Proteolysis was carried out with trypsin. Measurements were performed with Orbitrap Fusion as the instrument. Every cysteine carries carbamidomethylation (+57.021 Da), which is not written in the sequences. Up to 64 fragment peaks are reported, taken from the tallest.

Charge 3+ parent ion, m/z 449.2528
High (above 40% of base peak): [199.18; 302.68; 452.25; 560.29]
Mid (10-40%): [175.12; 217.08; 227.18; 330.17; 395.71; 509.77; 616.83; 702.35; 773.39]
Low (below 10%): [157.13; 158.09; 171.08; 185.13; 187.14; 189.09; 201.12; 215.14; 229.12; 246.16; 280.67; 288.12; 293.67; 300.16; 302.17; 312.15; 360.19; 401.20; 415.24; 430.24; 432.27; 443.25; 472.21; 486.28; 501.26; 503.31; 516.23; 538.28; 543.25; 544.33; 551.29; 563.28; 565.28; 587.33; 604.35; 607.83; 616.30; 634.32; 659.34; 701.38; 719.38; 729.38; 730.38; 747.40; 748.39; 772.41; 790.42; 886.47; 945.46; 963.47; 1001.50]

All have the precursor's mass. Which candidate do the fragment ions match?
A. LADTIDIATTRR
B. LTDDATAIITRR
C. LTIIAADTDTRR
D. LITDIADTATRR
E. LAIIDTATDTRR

D, peptide LITDIADTATRR. The matched b and y ions number 8 for A, 6 for B, 5 for C, 15 for D and 6 for E.

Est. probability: 99%
Explained peaks: 175.12: y1, 432.27: y3, 503.31: y4, 604.35: y5, 302.68: y5 2+, 719.38: y6, 360.19: y6 2+, 790.42: y7, 395.71: y7 2+, 452.25: y8 2+, 509.77: y9 2+, 560.29: y10 2+, 616.83: y11 2+, 227.18: b2, 443.25: b4, 158.09: y1-NH3, 415.24: y3-NH3, 486.28: y4-NH3, 587.33: y5-NH3, 293.67: y5-H2O 2+, 702.35: y6-NH3, 772.41: y7-H2O, 773.39: y7-NH3, 886.47: y8-NH3, 1001.50: y9-NH3, 501.26: y9-NH3 2+, 551.29: y10-H2O 2+, 607.83: y11-H2O 2+, 199.18: a2, 157.13: internal IA-CO, 185.13: internal IA, 187.14: internal IT-CO, 189.09: internal TD-CO, 201.12: internal DI-CO, 215.14: internal IT, 217.08: internal TD, 229.12: internal DI, 288.12: internal ADT, 300.16: internal DIA, 312.15: internal ITD-H2O, 330.17: internal ITD, 401.20: internal TDIA, 430.24: internal TATR